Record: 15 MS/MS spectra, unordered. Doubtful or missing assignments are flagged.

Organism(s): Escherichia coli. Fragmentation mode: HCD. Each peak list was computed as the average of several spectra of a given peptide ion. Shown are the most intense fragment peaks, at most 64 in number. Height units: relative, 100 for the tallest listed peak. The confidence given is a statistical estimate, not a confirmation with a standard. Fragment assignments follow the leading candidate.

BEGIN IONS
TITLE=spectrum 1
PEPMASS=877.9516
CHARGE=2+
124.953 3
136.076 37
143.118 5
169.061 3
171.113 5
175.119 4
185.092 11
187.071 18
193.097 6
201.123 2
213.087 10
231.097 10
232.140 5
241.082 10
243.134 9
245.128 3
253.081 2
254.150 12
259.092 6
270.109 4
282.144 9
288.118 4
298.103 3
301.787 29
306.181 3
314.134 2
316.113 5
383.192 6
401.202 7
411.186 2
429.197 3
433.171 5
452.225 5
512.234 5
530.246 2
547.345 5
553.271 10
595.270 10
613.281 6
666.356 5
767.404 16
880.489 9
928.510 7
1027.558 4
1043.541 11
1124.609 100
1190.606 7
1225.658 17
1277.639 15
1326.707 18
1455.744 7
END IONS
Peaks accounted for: [(175.12, "y1+"), (232.14, "y2+"), (452.23, "y4+"), (553.27, "y5+"), (666.36, "y6+"), (767.40, "y7+"), (880.49, "y8+"), (1027.56, "y9+"), (1124.61, "y10+"), (1225.66, "y11+"), (1326.71, "y12+"), (1455.74, "y13+"), (187.07, "b2+"), (429.20, "b4+"), (530.25, "b5+"), (169.06, "b2-H2O+"), (282.14, "b3-H2O+"), (411.19, "b4-H2O+"), (512.23, "b5-H2O+"), (613.28, "b6-H2O+"), (401.20, "a4+"), (143.12, "GL-CO internal"), (171.11, "GL internal"), (213.09, "ET-H2O internal"), (231.10, "ET internal"), (243.13, "LE internal"), (245.13, "PF internal"), (136.08, "Imm-Y")]
Match: EGLETTPFLTLTGYGR 99%
Explained intensity: 67% | Protein match: Uncharacterized protein YjiL (yjiL, P39383) | Stretches of unproven order: E1-G2, G13-Y14

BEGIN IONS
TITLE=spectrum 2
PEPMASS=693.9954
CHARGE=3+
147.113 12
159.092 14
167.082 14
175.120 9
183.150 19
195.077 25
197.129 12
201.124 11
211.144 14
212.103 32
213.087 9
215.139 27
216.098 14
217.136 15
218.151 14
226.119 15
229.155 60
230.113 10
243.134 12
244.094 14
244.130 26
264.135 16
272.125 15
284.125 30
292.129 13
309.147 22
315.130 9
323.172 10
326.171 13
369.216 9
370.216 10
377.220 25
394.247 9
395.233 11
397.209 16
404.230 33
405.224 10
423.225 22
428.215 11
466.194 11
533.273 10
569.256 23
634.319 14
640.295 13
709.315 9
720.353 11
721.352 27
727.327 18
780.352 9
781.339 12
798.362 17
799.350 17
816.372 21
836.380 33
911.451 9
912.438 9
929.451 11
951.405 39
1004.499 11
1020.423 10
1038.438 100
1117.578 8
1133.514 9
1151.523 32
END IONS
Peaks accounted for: [(147.11, "y1+"), (218.15, "y2+"), (404.23, "y3+"), (533.27, "y4+"), (634.32, "y5+"), (721.35, "y6+"), (836.38, "y7+"), (951.41, "y8+"), (1038.44, "y9+"), (1151.52, "y10+"), (243.13, "b2+"), (816.37, "b8+"), (929.45, "b9+"), (201.12, "y2-NH3+"), (309.15, "y5-NH3++"), (1020.42, "y9-H2O+"), (1133.51, "y10-H2O+"), (326.17, "b3-H2O+"), (569.26, "b5-H2O+"), (640.30, "b6-H2O+"), (727.33, "b7-H2O+"), (798.36, "b8-H2O+"), (799.35, "b8-NH3+"), (911.45, "b9-H2O+"), (912.44, "b9-NH3+"), (215.14, "a2+"), (212.10, "ASA-H2O internal"), (216.10, "TN internal"), (230.11, "ASA internal"), (244.09, "NE internal"), (315.13, "NEA internal"), (159.09, "Imm-W")]
Match: ELTNEASALLSDDSTEWAK 99%
Explained intensity: 56% | Protein match: Protein YfdX (yfdX, P76520) | Stretches of unproven order: E1-L2, T3-A8

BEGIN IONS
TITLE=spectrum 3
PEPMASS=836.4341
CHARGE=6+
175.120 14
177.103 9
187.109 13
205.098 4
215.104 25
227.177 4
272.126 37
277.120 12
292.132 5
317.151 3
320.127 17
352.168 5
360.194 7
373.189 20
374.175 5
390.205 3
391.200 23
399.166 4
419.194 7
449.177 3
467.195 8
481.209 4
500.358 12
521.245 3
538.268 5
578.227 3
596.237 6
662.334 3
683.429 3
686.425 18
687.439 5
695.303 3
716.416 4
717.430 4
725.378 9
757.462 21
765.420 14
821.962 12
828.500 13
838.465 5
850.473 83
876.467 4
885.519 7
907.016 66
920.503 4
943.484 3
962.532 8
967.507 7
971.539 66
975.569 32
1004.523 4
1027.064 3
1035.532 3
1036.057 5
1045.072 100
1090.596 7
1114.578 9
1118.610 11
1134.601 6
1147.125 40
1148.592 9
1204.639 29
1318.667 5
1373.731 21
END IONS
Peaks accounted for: [(967.51, "b8+"), (1114.58, "b9+"), (962.53, "b17++"), (1027.06, "b18++")]
Match: EIGLRPWDFAAGELLVREAGGIVSDFTGGHN(deam)YM(ox)LTGNIVAGNPRVVK 25%; alternatively EIGLRPWDFAAGELLVREAGGIVSDFTGGHNYM(ox)LTGN(deam)IVAGNPRVVK 25%; alternatively EIGLRPWDFAAGELLVREAGGIVSDFTGGHNYM(ox)LTGNIVAGN(deam)PRVVK 10%
These differ only in where the modification sits.

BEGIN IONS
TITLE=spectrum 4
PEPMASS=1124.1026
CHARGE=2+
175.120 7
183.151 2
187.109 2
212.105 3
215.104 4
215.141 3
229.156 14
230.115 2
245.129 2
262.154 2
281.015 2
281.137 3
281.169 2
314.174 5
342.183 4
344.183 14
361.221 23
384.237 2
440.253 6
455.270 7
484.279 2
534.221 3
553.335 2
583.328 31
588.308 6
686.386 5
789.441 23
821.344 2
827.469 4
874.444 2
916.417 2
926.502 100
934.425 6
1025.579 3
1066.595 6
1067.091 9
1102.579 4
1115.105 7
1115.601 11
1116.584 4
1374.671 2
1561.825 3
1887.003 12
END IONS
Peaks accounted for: [(175.12, "y1+"), (262.15, "y2+"), (361.22, "y3+"), (686.39, "y6+"), (789.44, "y14++"), (1066.60, "y20++"), (215.10, "b2+"), (314.17, "b3+"), (484.28, "b5+"), (1561.83, "b15+"), (1887.00, "b18+"), (245.13, "y2-NH3+"), (1025.58, "y9-NH3+"), (187.11, "a2+"), (1115.11, "parent-H2O++"), (1115.60, "parent-NH3++"), (1067.09, "y20++ iso1")]
Match: DVVVAADFSSTILSRPIDVSR 90%
Explained intensity: 35% | Protein match: Phosphoserine aminotransferase (serC, P23721) | Stretches of unproven order: V4-A5, A6-D7, F8-R15, P16-D18

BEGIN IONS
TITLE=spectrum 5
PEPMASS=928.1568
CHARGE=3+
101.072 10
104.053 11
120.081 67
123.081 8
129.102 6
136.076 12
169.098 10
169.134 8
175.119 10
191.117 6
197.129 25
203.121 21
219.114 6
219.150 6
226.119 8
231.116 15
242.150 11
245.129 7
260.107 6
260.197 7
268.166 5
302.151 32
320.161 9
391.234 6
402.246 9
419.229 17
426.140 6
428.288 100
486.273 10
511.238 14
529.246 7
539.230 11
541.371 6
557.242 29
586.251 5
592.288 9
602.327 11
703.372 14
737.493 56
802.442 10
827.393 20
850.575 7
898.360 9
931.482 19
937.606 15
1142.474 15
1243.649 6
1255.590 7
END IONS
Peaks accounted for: [(260.20, "y2+"), (428.29, "y4+"), (541.37, "y5+"), (737.49, "y7+"), (850.58, "y8+"), (937.61, "y9+"), (557.24, "b5+"), (898.36, "b8+"), (1142.47, "b10+"), (129.10, "y1-H2O+"), (426.14, "b4-H2O+"), (539.23, "b5-H2O+"), (529.25, "a5+"), (169.10, "PA internal"), (169.13, "PV-CO internal"), (191.12, "AF-CO internal"), (197.13, "PV internal"), (219.11, "AF internal"), (242.15, "IQ internal"), (245.13, "PF internal"), (260.11, "QM internal"), (268.17, "GPL internal"), (419.23, "AFLS internal"), (486.27, "PFIQ internal"), (586.25, "PDEPF internal"), (101.07, "Imm-Q"), (104.05, "Imm-M"), (120.08, "Imm-F")]
Match: EC(cam)GPLPDEPFIQMAFLSLPVIPALK 90%
Explained intensity: 66% | Protein match: Adenine deaminase (ade, P31441) | Stretches of unproven order: E1-L5, P6-E8, P9-F10, I11-L16, P19-V20, P22-A23, L24-K25

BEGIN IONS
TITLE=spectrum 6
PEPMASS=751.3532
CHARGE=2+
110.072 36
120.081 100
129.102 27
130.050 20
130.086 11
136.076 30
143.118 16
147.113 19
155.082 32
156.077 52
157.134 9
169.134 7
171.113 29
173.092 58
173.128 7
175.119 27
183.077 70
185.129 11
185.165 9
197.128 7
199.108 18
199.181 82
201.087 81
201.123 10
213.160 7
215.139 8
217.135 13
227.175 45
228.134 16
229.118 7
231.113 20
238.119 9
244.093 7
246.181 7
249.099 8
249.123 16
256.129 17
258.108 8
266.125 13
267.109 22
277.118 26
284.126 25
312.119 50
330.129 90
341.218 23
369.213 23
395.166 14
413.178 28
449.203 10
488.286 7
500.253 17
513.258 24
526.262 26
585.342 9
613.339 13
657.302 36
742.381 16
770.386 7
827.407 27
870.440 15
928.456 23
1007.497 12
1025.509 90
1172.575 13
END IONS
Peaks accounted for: [(156.08, "y1+"), (413.18, "y3+"), (526.26, "y4+"), (657.30, "y5+"), (770.39, "y6+"), (827.41, "y7+"), (928.46, "y8+"), (1025.51, "y9+"), (513.26, "y9++"), (1172.58, "y10+"), (201.09, "b2+"), (330.13, "b3+"), (266.13, "y2-H2O+"), (267.11, "y2-NH3+"), (395.17, "y3-H2O+"), (1007.50, "y9-H2O+"), (183.08, "b2-H2O+"), (312.12, "b3-H2O+"), (173.09, "a2+"), (143.12, "GI-CO internal"), (171.11, "GI internal"), (199.11, "PT internal"), (238.12, "PTG-H2O internal"), (249.12, "EF-CO internal"), (256.13, "PTG internal"), (258.11, "EQ internal"), (277.12, "EF internal"), (369.21, "PTGI internal"), (500.25, "PTGIM internal"), (613.34, "PTGIML internal"), (110.07, "Imm-H"), (120.08, "Imm-F")]
Match: EAEFPTGIMLEQH 99%
Explained intensity: 66% | Protein match: PTS system galactitol-specific EIIA component (gatA, P69828) | Stretches of unproven order: E1-A2, E11-Q12

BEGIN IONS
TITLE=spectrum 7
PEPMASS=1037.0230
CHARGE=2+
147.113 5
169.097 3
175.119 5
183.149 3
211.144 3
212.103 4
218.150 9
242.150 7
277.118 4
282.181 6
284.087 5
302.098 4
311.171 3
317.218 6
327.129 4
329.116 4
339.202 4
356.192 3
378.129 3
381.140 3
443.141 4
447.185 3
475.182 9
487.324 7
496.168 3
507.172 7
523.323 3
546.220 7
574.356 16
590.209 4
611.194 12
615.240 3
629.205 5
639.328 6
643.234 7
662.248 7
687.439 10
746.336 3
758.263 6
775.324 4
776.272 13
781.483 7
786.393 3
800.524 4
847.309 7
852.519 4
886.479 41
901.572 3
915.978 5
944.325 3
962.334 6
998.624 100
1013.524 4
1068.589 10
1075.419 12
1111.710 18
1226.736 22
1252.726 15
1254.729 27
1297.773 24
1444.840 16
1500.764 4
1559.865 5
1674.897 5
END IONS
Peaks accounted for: [(147.11, "y1+"), (218.15, "y2+"), (317.22, "y3+"), (487.32, "y5+"), (574.36, "y6+"), (687.44, "y7+"), (800.52, "y8+"), (901.57, "y9+"), (998.62, "y10+"), (1111.71, "y11+"), (1226.74, "y12+"), (1297.77, "y13+"), (1444.84, "y14+"), (1559.87, "y15+"), (1674.90, "y16+"), (886.48, "y17++"), (302.10, "b3+"), (629.21, "b6+"), (776.27, "b7+"), (847.31, "b8+"), (962.33, "b9+"), (1075.42, "b10+"), (284.09, "b3-H2O+"), (381.14, "b4-H2O+"), (496.17, "b5-H2O+"), (611.19, "b6-H2O+"), (758.26, "b7-H2O+"), (944.33, "b9-H2O+"), (183.15, "IP-CO internal"), (211.14, "IP internal"), (378.13, "N(deam)DF internal"), (443.14, "DPN(deam)D internal"), (475.18, "PN(deam)DF internal"), (546.22, "PN(deam)DFA internal")]
Match: EGDPN(deam)DFADIPTLLSGLVAK 99%
Explained intensity: 70% | Protein match: Putative carboxymethylenebutenolidase (ysgA, P56262) | Stretches of unproven order: E1-D3, G16-L17

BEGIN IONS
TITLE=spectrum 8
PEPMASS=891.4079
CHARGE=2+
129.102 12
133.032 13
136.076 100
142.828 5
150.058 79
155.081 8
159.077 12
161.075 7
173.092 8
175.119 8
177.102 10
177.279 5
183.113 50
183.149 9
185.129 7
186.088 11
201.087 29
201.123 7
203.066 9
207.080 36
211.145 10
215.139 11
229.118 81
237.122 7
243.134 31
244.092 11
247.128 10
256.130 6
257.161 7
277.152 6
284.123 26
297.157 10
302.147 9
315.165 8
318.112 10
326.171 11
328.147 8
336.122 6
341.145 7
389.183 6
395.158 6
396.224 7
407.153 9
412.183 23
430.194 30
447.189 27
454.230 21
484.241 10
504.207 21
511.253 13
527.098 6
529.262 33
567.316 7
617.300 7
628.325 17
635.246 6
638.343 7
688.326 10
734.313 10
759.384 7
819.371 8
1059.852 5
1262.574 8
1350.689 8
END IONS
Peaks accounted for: [(150.06, "y1+"), (207.08, "y2+"), (336.12, "y3+"), (203.07, "b2+"), (430.19, "b5+"), (529.26, "b6+"), (628.33, "b7+"), (1262.57, "b13+"), (318.11, "y3-H2O+"), (284.12, "b3-H2O+"), (341.15, "b4-H2O+"), (412.18, "b5-H2O+"), (511.25, "b6-H2O+"), (155.08, "GP internal"), (173.09, "AE-CO internal"), (185.13, "LA internal"), (201.09, "AE internal"), (201.12, "DL-CO internal"), (229.12, "DL internal"), (315.17, "SVGA internal"), (389.18, "GPYA internal"), (447.19, "PYAD internal"), (136.08, "Imm-Y")]
Match: DSVGAVVMGPYADLAEGM 99%
Explained intensity: 57% | Protein match: ATP synthase subunit alpha (atpA, P0ABB0) | Stretches of unproven order: D1-S2, V3-A5, M8-D13, L14-A15

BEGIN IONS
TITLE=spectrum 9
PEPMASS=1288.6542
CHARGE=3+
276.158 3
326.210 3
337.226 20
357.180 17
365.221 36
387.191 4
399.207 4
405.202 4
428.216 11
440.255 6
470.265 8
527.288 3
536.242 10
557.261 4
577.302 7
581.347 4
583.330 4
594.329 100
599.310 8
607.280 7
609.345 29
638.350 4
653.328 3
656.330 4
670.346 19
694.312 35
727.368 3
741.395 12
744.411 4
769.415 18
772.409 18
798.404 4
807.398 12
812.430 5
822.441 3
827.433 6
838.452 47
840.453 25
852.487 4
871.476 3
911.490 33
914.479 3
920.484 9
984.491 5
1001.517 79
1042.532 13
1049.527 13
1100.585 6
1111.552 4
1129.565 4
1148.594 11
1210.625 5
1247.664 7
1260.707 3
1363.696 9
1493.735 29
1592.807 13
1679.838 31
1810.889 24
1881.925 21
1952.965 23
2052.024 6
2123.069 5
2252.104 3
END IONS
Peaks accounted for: [(357.18, "b3+"), (470.27, "b4+"), (599.31, "b5+"), (670.35, "b6+"), (769.42, "b7+"), (840.45, "b8+"), (911.49, "b9+"), (1042.53, "b10+"), (1129.57, "b11+"), (822.44, "b8-H2O+"), (1111.55, "b11-H2O+"), (1210.63, "b12-H2O+"), (387.19, "EEK internal")]
Match: DQIIEAVAAMSVMDVVELISAMEEKFGVSAAAAVAVAAG 90%
Explained intensity: 18% | Protein match: Large ribosomal subunit protein bL12 (rplL, P0A7K2) | Stretches of unproven order: D1-I3, V12-G39

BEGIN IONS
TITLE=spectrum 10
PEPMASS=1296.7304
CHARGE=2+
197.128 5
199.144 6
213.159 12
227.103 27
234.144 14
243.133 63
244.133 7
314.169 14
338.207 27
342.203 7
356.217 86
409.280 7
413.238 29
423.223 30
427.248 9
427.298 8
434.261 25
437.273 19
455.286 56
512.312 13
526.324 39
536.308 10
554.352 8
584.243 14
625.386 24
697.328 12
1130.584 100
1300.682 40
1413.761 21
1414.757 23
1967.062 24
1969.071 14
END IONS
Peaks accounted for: [(234.14, "y2+"), (434.26, "y4+"), (1414.76, "y13+"), (243.13, "b2+"), (356.22, "b3+"), (455.29, "b4+"), (554.35, "b5+"), (625.39, "b6+"), (338.21, "b3-H2O+"), (437.27, "b4-H2O+"), (199.14, "VV internal"), (213.16, "LV internal"), (227.10, "PE internal"), (244.13, "b2+ iso1")]
Match: ELLVVAPELTIIGLPEGN(deam)WITVSK 90%
Explained intensity: 50% | Protein match: Peptidase E (pepE, P0A7C6) | Stretches of unproven order: E1-L2, P7-I11, I12-I20, T21-V22, S23-K24

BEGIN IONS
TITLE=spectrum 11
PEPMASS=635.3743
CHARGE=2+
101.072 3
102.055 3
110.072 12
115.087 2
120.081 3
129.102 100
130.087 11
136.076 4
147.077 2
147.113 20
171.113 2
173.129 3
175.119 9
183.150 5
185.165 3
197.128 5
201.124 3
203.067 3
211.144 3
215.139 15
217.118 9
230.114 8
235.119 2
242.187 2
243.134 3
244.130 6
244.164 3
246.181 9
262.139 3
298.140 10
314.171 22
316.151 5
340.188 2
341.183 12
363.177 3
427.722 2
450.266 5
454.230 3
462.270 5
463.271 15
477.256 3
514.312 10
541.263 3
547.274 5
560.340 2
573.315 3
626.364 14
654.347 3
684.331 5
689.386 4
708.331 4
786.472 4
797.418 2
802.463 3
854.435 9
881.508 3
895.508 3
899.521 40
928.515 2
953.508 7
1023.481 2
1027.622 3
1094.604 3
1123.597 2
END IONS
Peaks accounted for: [(147.11, "y1+"), (246.18, "y2+"), (560.34, "y5+"), (689.39, "y6+"), (802.46, "y7+"), (899.52, "y8+"), (450.27, "y8++"), (1027.62, "y9+"), (514.31, "y9++"), (243.13, "b2+"), (129.10, "y1-H2O+"), (130.09, "y1-NH3+"), (881.51, "y8-H2O+"), (102.06, "a1+"), (215.14, "a2+"), (626.36, "parent-H2O++"), (340.19, "PIE internal"), (454.23, "PIEN internal"), (541.26, "PIENS internal"), (654.35, "PIENSI internal")]
Match: EIKPIENSIVK 99%
Explained intensity: 53% | Stretches of unproven order: E1-I2, N7-I9

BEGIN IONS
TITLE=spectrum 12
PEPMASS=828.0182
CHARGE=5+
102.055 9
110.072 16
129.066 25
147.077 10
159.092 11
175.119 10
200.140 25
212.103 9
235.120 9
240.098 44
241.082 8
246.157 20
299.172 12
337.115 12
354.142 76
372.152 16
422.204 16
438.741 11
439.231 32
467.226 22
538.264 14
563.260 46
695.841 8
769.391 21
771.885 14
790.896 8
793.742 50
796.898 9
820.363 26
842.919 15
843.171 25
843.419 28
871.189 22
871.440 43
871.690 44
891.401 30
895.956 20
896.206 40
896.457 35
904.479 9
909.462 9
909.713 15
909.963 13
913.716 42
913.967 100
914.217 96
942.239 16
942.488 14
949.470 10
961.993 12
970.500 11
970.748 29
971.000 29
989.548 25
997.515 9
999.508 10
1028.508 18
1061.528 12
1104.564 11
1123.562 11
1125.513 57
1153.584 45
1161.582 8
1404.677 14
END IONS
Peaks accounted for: [(175.12, "y1+"), (246.16, "y2+"), (820.36, "y7+"), (891.40, "y8+"), (1125.51, "y10+"), (563.26, "y10++"), (790.90, "y14++"), (904.48, "y16++"), (961.99, "y17++"), (997.52, "y18++"), (1028.51, "y27+++"), (1061.53, "y28+++"), (1123.56, "y29+++"), (372.15, "b3+"), (240.10, "b2-H2O+"), (241.08, "b2-NH3+"), (354.14, "b3-H2O+"), (467.23, "b4-H2O+"), (538.26, "b5-H2O+"), (102.06, "a1+"), (299.17, "NIA internal"), (110.07, "Imm-H"), (159.09, "Imm-W")]
Match: EQNIAVLWVTHDKDEINHADKVITLQPHAGEMQEAR 90%
Explained intensity: 33% | Protein match: Probable iron export ATP-binding protein FetA (fetA, P77279) | Stretches of unproven order: E1-N3, I4-L7, T10-H18, K21-V22, I23-Q26, P27-H28, G30-E34

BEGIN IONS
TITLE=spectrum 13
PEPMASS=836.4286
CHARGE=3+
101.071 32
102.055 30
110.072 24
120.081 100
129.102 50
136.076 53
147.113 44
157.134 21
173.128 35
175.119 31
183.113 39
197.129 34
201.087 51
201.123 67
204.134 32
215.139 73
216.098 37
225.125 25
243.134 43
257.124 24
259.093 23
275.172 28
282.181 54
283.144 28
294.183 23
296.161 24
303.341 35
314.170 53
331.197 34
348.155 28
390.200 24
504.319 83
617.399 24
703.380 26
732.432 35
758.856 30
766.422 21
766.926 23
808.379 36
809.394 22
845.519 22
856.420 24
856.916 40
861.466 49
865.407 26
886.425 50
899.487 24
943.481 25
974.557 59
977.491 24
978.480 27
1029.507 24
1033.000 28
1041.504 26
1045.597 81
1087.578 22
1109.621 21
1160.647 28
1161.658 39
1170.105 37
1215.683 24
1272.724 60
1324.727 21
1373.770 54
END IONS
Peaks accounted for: [(147.11, "y1+"), (331.20, "y3+"), (856.42, "y15++"), (243.13, "b2+"), (314.17, "b3+"), (129.10, "y1-H2O+"), (225.13, "b2-H2O+"), (296.16, "b3-H2O+"), (102.06, "a1+"), (215.14, "a2+"), (101.07, "Imm-Q"), (110.07, "Imm-H"), (856.92, "y15++ iso1")]
Match: EIAIQQISQLADAWQHIAC(cam)PSK 60%

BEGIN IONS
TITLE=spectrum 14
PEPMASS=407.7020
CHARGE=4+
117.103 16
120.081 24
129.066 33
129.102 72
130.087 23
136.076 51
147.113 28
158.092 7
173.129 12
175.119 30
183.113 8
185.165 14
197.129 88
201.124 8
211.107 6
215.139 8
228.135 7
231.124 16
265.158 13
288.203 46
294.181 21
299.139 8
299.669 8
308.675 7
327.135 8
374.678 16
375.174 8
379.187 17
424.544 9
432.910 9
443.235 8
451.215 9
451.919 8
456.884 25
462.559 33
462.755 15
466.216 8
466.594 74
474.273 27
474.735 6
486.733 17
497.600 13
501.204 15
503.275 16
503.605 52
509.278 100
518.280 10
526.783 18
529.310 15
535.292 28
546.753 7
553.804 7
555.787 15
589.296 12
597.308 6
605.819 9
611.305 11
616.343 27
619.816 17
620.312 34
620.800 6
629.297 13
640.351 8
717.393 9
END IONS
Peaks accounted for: [(147.11, "y1+"), (294.18, "y2+"), (620.31, "y4+"), (379.19, "y5++"), (443.24, "y6++"), (424.54, "y9+++"), (462.56, "y10+++"), (129.10, "y1-H2O+"), (130.09, "y1-NH3+"), (215.14, "a2+"), (120.08, "Imm-F"), (136.08, "Imm-Y")]
Match: EINDRDKHYYFK 99%
Explained intensity: 25% | Protein match: Galactoside O-acetyltransferase (lacA, P07464) | Stretches of unproven order: E1-I2, D4-D6

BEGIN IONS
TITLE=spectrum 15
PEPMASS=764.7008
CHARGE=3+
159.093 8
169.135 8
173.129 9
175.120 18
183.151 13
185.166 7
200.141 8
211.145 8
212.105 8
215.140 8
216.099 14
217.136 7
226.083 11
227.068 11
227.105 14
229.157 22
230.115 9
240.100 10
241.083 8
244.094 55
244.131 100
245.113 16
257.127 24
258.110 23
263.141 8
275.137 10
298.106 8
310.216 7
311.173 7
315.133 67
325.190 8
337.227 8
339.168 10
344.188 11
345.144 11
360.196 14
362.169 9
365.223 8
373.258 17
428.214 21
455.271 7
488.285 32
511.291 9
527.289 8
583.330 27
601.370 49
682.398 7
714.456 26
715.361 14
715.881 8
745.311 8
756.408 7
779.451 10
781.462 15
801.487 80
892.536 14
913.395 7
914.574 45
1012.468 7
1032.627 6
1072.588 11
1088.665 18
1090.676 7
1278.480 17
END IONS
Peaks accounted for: [(175.12, "y1+"), (373.26, "y3+"), (488.29, "y4+"), (601.37, "y5+"), (714.46, "y6+"), (801.49, "y7+"), (914.57, "y8+"), (227.07, "b2-H2O+"), (159.09, "Imm-W")]
Match: EN(deam)LSDWDTDSDVLSLLDVVR 90%
Explained intensity: 26% | Protein match: NAD-dependent malic enzyme (maeA, P26616) | Stretches of unproven order: E1-V12